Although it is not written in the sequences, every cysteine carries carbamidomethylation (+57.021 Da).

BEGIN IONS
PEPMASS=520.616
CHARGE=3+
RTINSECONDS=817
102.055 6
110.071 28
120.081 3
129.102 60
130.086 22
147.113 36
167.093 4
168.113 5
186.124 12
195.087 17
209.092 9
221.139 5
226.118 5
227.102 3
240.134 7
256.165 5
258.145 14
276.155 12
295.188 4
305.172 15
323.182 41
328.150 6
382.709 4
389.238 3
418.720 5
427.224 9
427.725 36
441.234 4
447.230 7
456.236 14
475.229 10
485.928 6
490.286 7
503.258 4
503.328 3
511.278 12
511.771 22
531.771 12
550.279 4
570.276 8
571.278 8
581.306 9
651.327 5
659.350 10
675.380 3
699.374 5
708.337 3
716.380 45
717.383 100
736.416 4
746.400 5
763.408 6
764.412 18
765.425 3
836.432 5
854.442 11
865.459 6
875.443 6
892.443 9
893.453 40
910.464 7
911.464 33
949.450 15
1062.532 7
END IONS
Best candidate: NKGVVLGGCGDKSIR [high]; alternatively KNGVVLGGCGDKSIR [very low]
Modified residues: only the fixed ones | Formula: C64H114N22O21S | Calculated monoisotopic mass: 1558.8250 Da | Intensity explained: 9% | Cleavages seen: 6 of 14 | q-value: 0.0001 | Protein's organism: Homo sapiens | Precursor neutral mass: 1558.826 Da | Order taken from the database: N1-K2, G3-V4, G7-C9, G10-D11, K12-R15
Peak identities for the first candidate:
949.450  y9
531.771  y10(2+)
475.229  y9(2+)
659.350  y13(2+)
581.306  y11(2+)
1062.532  y10
226.118  b2-17
675.380  y6
503.328  y4

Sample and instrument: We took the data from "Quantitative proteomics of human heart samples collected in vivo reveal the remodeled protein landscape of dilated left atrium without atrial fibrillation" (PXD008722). Taxon: Homo sapiens. Sample details: material: right atrium biopsy; clinical group: mitral valve regurgitation; fraction: 9. The proteins had been digested by trypsin. The peptide ions were fragmented by HCD; the mass spectrometer was Q Exactive.